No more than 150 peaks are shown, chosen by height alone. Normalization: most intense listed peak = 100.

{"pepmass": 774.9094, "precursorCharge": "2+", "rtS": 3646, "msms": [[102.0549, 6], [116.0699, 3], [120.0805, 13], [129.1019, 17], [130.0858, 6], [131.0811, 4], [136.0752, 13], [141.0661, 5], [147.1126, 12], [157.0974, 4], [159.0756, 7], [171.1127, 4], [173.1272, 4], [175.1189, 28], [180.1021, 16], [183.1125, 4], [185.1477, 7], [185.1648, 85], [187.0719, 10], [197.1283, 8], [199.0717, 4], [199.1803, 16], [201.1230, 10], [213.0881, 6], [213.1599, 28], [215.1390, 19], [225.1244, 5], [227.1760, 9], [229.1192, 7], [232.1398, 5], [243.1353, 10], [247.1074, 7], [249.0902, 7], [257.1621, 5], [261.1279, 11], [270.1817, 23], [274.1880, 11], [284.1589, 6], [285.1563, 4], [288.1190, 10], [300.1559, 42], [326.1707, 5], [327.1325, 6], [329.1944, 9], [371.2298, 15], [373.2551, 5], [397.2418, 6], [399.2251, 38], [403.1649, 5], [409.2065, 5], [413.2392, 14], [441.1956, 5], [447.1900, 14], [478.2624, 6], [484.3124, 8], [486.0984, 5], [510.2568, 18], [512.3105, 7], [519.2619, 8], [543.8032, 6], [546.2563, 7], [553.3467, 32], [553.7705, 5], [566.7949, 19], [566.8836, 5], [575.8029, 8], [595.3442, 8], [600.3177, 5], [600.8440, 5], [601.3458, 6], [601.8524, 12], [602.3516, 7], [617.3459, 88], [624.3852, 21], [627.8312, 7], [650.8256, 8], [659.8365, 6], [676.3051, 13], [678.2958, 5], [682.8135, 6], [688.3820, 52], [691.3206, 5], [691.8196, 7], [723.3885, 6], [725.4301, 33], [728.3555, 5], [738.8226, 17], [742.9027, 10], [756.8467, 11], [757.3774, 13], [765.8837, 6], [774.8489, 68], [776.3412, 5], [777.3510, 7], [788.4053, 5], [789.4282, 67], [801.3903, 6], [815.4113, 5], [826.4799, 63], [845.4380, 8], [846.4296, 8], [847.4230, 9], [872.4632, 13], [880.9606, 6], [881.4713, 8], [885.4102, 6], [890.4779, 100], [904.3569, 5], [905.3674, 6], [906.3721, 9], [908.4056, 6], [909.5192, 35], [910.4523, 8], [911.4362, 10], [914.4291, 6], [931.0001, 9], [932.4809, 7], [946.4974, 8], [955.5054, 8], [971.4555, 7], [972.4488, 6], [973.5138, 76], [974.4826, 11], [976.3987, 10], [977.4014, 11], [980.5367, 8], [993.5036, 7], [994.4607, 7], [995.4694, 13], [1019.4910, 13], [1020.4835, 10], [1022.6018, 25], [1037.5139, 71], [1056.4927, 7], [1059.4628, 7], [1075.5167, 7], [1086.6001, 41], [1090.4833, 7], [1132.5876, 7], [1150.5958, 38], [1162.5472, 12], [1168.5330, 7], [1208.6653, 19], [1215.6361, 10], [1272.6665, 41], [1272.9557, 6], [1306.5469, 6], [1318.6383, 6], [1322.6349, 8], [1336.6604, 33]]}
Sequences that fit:
1. VIGELM(ox)TTAPM(ox)VVR - secure
Modifications: oxidation on M6 and oxidation on M11; Precursor error: -0.6 ppm; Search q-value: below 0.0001; Source protein: CBS domain-containing protein cbsx1 (KIW84_024927, A0A9D4YI27); Residues whose order the peaks leave open: V1-I2, P10-M11
Annotation: 890.48 y8, 617.35 y5, 185.16 a2, 973.51 y9-CH4SO, 1037.51 y9, 789.43 y7, 826.48 y8-CH4SO, 688.38 y6, 300.16 IGE internal, 1272.67 y12-CH4SO, 1086.60 y10-CH4SO, 399.23 b4, 1150.60 y10, 725.43 y7-CH4SO, 1336.66 y12, 553.35 y5-CH4SO, 175.12 y1, 213.16 b2, 270.18 b3, 624.39 y6-CH4SO, 566.79 y10-H2O++, 215.14 EL-CO internal, 510.26 y9-H2O++, 371.23 a4, 413.24 IGEL internal, 447.19 GELM(ox) internal, 872.46 y8-H2O, 261.13 LM(ox) internal, 274.19 y2, 187.07 GE internal, 243.14 EL internal, 1215.64 y11-CH4SO, 595.34 b6-CH4SO, 484.31 a5, 519.26 y9++, 575.80 y10++, 249.09 M(ox)T internal, 159.08 GE-CO internal, 512.31 b5, 1132.59 y10-H2O, 932.48 b9, 543.80 y10-CH4SO++, 102.05 E immonium, 225.12 EL-H2O internal, 600.32 y5-NH3, 373.26 y3, 257.16 y2-NH3, 171.11 IG internal

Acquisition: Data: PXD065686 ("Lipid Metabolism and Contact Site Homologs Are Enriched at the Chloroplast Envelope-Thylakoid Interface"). Organism of origin: Lathyrus oleraceus. Sample conditions: material: chloroplast membrane fraction; extract: sucrose gradient membrane fraction, in-gel tryptic digest. Cleavage enzyme: trypsin. These spectra were measured on Orbitrap Eclipse.